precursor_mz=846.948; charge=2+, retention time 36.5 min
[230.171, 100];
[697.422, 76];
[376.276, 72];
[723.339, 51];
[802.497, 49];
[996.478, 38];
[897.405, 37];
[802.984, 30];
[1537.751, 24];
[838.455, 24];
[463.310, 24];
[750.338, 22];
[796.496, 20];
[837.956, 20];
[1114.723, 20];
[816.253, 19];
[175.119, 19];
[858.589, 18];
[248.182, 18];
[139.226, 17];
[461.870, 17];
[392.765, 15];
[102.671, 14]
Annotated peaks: cleaved tag = 230.171 | y1 = 376.276 | y2 = 463.310 | y4 = 697.422 | b4 = 750.338 | y5 = 796.496 | b5 = 897.405 | b6 = 996.478
Possible sequences:
1. [TMT6plex]-MMEEFVPHSK[TMT6plex]	confident
Modifications: a TMT 6/10/11-plex tag on the N-terminus and a TMT 6/10/11-plex tag on K10 | Monoisotopic mass: 1691.8781 Da | Share of listed intensity explained: 52% | Bond coverage: 5 of 9 | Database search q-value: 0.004 | Protein's organism: Mus musculus

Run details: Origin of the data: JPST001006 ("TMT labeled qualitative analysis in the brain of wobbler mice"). This sample is of Mus musculus origin. Recorded for this sample: material: brain; tmt mix: wobbler and wild type; fraction: 12. Protein digestion was performed with trypsin. Mass spectrometer: Q Exactive.